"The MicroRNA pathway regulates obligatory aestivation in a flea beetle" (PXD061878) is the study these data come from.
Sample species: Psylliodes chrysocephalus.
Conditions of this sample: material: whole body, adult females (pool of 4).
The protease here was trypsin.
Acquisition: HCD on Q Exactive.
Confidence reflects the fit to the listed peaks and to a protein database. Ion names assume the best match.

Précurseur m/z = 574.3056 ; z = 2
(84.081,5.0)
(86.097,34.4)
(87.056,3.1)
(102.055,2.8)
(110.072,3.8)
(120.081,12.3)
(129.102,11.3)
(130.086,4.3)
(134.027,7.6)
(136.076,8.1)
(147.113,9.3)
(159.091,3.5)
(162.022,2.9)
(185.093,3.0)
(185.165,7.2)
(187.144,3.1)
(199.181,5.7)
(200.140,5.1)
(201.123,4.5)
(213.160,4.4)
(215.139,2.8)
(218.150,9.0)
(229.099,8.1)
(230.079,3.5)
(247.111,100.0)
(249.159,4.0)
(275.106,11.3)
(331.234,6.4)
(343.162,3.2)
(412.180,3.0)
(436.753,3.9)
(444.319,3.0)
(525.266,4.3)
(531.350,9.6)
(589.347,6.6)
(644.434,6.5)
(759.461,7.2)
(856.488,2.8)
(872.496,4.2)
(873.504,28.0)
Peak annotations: none made
Rank 1: unknown